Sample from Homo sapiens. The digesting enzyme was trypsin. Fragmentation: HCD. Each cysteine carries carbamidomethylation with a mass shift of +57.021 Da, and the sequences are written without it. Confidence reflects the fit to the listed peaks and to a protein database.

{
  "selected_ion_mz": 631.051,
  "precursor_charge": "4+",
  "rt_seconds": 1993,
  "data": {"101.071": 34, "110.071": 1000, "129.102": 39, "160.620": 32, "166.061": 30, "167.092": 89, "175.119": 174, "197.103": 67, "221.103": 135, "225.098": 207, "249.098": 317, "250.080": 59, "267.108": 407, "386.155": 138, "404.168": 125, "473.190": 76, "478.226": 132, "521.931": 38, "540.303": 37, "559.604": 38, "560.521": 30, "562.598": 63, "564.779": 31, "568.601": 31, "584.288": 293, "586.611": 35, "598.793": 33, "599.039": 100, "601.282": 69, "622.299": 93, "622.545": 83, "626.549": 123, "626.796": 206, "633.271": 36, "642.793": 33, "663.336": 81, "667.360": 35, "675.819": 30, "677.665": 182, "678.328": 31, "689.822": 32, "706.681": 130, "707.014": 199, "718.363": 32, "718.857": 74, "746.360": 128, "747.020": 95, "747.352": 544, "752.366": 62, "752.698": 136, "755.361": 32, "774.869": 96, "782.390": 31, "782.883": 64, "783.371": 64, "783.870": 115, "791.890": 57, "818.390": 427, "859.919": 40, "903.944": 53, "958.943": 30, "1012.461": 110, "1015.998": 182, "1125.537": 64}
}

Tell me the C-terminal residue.
Arginine [R].

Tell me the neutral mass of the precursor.
2520.175 Da, found by subtracting 1.00728 from the m/z and multiplying the difference by 4.

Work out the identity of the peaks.
175.119 y_1 | 584.288 y_5 | 747.352 y_6 | 818.390 y_7 | 478.226 y_8^2 | 1012.461 y_9 | 1125.537 y_10 | 663.336 y_12^2 | 859.919 y_15^2 | 1015.998 y_18^2 | 677.665 y_18^3 | 706.681 y_19^3 | 752.366 y_20^3 | 598.793 y_21^4 | 267.108 b_2 | 404.168 b_3 | 755.361 b_13^2 | 783.870 b_14^2 | 568.601 b_15^3 | 718.363 y_13-H2O^2 | 718.857 y_13-NH3^2 | 782.390 y_14-H2O^2 | 782.883 y_14-NH3^2 | 958.943 y_17-NH3^2 | 249.098 b_2-H2O | 386.155 b_3-H2O | 473.190 b_4-H2O | 633.271 b_11-H2O^2 | 689.822 b_12-H2O^2 | 746.360 b_13-H2O^2 | 774.869 b_14-H2O^2 | 626.549 p-H2O^4 | 626.796 p-NH3^4 | 197.103 internal-HS-CO | 225.098 internal-HS | 101.071 immonium Q | 110.071 immonium H | 707.014 y_19^3 M+1 | 752.698 y_20^3 M+1

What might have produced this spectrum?
1) EHHSPQSHQQSLLGHAYGQSHR | almost certain, 99%